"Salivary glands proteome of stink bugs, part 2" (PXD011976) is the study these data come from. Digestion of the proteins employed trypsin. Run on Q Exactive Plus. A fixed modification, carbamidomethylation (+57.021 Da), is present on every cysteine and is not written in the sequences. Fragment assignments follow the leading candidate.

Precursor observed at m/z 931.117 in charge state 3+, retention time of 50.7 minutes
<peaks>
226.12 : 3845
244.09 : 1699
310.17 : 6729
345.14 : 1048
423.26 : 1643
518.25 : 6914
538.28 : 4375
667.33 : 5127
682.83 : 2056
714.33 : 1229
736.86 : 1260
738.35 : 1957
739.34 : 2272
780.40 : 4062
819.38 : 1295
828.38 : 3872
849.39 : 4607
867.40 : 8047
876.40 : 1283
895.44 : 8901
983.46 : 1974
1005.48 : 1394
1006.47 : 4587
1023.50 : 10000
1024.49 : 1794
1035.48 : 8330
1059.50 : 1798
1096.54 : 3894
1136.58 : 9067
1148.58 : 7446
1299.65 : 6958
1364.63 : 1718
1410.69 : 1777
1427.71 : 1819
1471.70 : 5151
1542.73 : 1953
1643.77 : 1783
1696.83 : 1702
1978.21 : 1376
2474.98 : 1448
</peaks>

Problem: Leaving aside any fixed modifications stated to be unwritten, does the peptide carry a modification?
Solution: No, there is none to report.

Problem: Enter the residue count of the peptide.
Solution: Length: 24 residues.

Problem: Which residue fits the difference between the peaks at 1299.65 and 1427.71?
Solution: The gap equals 128.06 and corresponds to glutamine (Q), which has a residue mass of 128.06.

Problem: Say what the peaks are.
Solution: y2+ +YK at 310.17; y3+ +I at 423.26; y4+ +D at 538.28; y5+ +E at 667.33; y6+ +L at 780.40; y7+ +D at 895.44; y8+ +Q at 1023.50; y9+ +L at 1136.58; y10+ +Y at 1299.65; y11+ +Q at 1427.71; y12+ +D at 1542.73; y13+ +T at 1643.77; b8+ at 867.40; b10+ +PA at 1035.48; b10++ at 518.25; b11+ +L at 1148.58; b13+ +TD at 1364.63; b13++ at 682.83; b15++ +QY at 828.38; b18++ +LQD at 1006.47; y8-H2O+ at 1005.48; y11-NH3+ at 1410.69; b8-H2O+ at 849.39; b14-NH3++ at 738.35; b15-H2O++ at 819.38; b16-NH3++ at 876.40; internal DQ at 244.09; internal TDQ at 345.14

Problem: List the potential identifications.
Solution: ALSHEQNSPALTDQYLQDLEDIYK
Match confidence: secure, 99%

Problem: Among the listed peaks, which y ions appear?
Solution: y2, y3, y4, y5, y6, y7, y8, y9, y10, y11, y12 and y13.

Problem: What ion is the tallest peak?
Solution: m/z 1023.50 is labelled y8+, which refers to the last 8 residues (QDLEDIYK), charge 1+.